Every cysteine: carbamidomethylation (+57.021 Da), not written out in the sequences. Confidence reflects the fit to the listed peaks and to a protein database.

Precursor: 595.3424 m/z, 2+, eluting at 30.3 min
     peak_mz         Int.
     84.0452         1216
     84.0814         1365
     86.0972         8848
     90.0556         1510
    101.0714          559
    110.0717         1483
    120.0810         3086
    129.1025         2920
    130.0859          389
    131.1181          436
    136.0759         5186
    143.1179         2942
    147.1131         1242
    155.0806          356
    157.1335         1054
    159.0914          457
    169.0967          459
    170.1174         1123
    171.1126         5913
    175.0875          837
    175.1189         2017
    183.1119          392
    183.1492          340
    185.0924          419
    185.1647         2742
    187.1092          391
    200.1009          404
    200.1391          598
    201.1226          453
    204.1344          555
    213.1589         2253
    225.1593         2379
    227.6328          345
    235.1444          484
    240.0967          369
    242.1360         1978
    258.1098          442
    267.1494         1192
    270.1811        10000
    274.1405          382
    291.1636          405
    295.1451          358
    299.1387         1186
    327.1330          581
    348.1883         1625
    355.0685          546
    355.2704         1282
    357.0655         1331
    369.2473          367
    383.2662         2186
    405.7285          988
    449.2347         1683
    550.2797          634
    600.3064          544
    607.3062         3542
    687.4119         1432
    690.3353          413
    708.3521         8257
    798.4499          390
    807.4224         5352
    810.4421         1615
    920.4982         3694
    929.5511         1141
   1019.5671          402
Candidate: GLVLVTGTTGSGK - secure
Modified residues: none | Molecular formula: C51H92N14O18 | Calculated mass: 1188.6714 Da | Precursor mass error: -1.0 ppm | Share of listed intensity explained: 65% | Source protein: Twitching mobility protein (pilT, Q1DAU3) | Protein positions: 148-160 | Taxon: Myxococcus xanthus | Residues the ladder does not order: G1-L2
Peak identities: 84.0814 imm. K-NH3 | 86.0972 imm. L/I | 129.1025 y1-H2O | 130.0859 y1-NH3 | 143.1179 a2 | 147.1131 y1 | 171.1126 b2 | 183.1119 VT-H2O internal | 185.1647 LV-CO internal | 187.1092 y2-NH3 | 201.1226 VT internal | 204.1344 y2 | 213.1589 LV internal | 270.1811 b3 | 274.1405 y3-NH3 | 291.1636 y3 | 295.1451 y7-H2O^2 | 348.1883 y4 | 355.2704 a4 | 383.2662 b4 | 449.2347 y5 | 550.2797 y6 | 607.3062 y7 | 690.3353 y8-H2O | 708.3521 y8 | 807.4224 y9 | 920.4982 y10 | 1019.5671 y11

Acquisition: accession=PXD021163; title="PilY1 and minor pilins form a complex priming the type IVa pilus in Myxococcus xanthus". Sample source (organism): Myxococcus xanthus DK 1622. Sample conditions: strain: DK1622 derivative. Proteins were proteolysed with trypsin. Measured on Q Exactive.